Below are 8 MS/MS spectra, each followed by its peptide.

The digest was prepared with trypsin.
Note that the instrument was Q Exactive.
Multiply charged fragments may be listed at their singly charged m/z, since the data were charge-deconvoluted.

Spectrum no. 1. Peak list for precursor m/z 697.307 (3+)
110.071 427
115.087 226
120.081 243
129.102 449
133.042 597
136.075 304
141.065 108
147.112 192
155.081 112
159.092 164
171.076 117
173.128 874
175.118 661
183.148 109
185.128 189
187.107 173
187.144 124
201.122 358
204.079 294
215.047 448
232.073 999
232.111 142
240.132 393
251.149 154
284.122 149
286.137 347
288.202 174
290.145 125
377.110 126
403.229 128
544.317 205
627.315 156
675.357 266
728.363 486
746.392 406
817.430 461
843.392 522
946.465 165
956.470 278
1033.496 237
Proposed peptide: AC(+57.02)VSGSIDDDNLDTSHIDR
ID confidence: high, 90%
PTMs: carbamidomethylation on C2
Matched peaks: 110.07 is immonium H; 133.04 is immonium C(cam); 175.12 is y1; 204.08 is a2; 232.07 is b2; 290.15 is y2; 403.23 is y3; 627.32 is y5; 728.36 is y6; 843.39 is y7; 956.47 is y8

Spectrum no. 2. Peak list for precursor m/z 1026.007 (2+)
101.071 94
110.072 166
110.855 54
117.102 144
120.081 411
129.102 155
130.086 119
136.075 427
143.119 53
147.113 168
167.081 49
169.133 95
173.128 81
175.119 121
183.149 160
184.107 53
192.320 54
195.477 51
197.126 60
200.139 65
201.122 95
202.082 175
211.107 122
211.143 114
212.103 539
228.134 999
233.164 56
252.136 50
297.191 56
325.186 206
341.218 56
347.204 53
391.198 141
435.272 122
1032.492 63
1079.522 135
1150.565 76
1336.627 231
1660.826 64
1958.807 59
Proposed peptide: VQYPNIADAVDSDLDLFR
ID confidence: high, 90%
PTMs: none
Matched peaks: 101.07 is immonium Q; 120.08 is immonium F; 136.08 is immonium Y; 175.12 is y1; 184.11 is internal PN-CO; 200.14 is a2; 211.11 is b2-NH3; 212.10 is internal PN; 228.13 is b2; 325.19 is internal PNI; 391.20 is b3; 435.27 is y3; 1079.52 is y9; 1150.57 is y10; 1336.63 is y12; 1660.83 is y15

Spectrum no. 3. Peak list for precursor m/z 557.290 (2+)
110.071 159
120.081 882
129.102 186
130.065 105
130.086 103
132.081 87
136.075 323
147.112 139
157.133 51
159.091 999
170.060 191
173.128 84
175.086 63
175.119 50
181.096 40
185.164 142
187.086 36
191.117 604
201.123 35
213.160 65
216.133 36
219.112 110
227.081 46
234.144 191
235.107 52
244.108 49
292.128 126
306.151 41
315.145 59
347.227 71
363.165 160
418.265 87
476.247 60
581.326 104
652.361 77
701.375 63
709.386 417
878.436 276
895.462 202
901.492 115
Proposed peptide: AFWGAYALSK
ID confidence: very high, 99%
PTMs: none
Matched peaks: 120.08 is immonium F; 129.10 is y1-H2O; 130.09 is y1-NH3; 136.08 is immonium Y; 147.11 is y1; 159.09 is immonium W; 173.13 is internal LS-CO; 191.12 is a2; 201.12 is internal LS; 216.13 is y2-H2O; 219.11 is b2; 234.14 is y2; 235.11 is internal AY; 244.11 is internal WG; 292.13 is internal GAY; 315.15 is internal WGA; 347.23 is y3; 363.17 is internal GAYA; 418.27 is y4; 581.33 is y5; 652.36 is y6; 709.39 is y7; 878.44 is y8-NH3; 895.46 is y8

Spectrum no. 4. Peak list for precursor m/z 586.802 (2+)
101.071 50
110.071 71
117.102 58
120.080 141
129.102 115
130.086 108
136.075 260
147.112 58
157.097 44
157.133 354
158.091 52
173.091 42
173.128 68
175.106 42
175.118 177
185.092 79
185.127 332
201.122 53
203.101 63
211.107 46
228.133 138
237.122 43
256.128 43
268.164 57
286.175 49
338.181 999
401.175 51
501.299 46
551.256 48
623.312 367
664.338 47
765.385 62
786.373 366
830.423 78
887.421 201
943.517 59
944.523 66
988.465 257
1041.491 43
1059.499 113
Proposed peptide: IATTYGLDYR
ID confidence: very high, 99%
PTMs: none
Matched peaks: 136.08 is immonium Y; 157.13 is a2; 158.09 is y1-NH3; 173.09 is internal AT; 175.11 is internal TT-CO; 175.12 is y1; 185.09 is internal TT-H2O; 185.13 is b2; 203.10 is internal TT; 268.16 is b3-H2O; 286.18 is b3; 338.18 is y2; 623.31 is y5; 786.37 is y6; 887.42 is y7; 988.47 is y8; 1041.49 is y9-H2O; 1059.50 is y9

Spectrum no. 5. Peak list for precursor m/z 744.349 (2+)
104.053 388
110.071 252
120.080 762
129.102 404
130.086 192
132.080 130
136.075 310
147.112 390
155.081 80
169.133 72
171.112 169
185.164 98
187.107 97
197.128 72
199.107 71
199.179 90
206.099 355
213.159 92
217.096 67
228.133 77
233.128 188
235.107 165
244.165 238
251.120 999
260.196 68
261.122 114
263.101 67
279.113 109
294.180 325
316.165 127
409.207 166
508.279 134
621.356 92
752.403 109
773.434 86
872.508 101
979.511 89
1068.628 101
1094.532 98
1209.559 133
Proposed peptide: MFDDGGLMLVDFK
ID confidence: very high, 99%
PTMs: none
Matched peaks: 104.05 is immonium M; 120.08 is immonium F; 129.10 is y1-H2O; 130.09 is y1-NH3; 147.11 is y1; 171.11 is internal GL; 185.16 is internal LV-CO; 213.16 is internal LV; 228.13 is internal GGL; 235.11 is internal FD-CO; 251.12 is a2; 263.10 is internal FD; 279.11 is b2; 294.18 is y2; 409.21 is y3; 508.28 is y4; 621.36 is y5; 752.40 is y6; 979.51 is y9; 1209.56 is y11

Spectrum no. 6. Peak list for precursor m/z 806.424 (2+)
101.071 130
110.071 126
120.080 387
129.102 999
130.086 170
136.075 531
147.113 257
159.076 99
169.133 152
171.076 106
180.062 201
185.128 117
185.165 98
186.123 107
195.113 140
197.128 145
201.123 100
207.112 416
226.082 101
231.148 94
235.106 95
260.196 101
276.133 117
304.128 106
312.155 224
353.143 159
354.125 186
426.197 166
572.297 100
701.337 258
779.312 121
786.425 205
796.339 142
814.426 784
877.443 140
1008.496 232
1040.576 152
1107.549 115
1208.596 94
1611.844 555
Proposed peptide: KFQTVMNDLSTSLK
ID confidence: high, 90%
PTMs: none
Matched peaks: 101.07 is immonium Q; 120.08 is immonium F; 129.10 is y1-H2O; 130.09 is y1-NH3; 147.11 is y1; 260.20 is y2; 1008.50 is y9; 1208.60 is y11; 1611.84 is precursor

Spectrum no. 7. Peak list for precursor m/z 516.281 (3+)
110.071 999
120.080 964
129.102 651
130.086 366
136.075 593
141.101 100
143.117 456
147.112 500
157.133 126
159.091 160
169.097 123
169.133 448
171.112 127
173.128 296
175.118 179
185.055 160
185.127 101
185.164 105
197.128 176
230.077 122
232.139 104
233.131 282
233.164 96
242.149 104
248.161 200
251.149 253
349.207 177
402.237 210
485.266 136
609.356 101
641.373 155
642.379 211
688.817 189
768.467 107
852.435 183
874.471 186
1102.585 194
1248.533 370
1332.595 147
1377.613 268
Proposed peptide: M(+15.99)IAIHLDGAFLTTK
ID confidence: high, 90%
PTMs: oxidation on M1
Matched peaks: 110.07 is immonium H; 120.08 is immonium F; 129.10 is y1-H2O; 130.09 is y1-NH3; 147.11 is y1; 197.13 is b2-CH4SO; 233.13 is a2; 248.16 is y2; 349.21 is y3; 609.36 is y5; 852.44 is y8; 874.47 is b9-CH4SO; 1102.59 is y10

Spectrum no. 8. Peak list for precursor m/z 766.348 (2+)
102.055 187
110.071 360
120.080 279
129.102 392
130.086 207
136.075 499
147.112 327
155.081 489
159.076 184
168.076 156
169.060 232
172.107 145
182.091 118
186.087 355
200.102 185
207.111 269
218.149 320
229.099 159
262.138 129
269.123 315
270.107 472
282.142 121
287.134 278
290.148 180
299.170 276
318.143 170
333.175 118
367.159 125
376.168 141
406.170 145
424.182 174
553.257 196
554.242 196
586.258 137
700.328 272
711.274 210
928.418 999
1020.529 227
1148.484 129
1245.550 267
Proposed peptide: QGTPGYPMFGYDAK
ID confidence: very high, 99%
PTMs: none
Matched peaks: 120.08 is immonium F; 129.10 is y1-H2O; 130.09 is y1-NH3; 136.08 is immonium Y; 147.11 is y1; 155.08 is internal PG; 159.08 is internal GT; 168.08 is b2-H2O; 169.06 is b2-NH3; 186.09 is b2; 218.15 is y2; 229.10 is internal PM; 269.12 is b3-H2O; 270.11 is b3-NH3; 287.13 is b3; 318.14 is internal PGY; 333.18 is y3; 367.16 is b4-NH3; 376.17 is internal PMF; 424.18 is b5-NH3; 553.26 is y5; 586.26 is b6-H2O; 700.33 is y6; 711.27 is internal PMFGYD; 928.42 is y8; 1245.55 is y11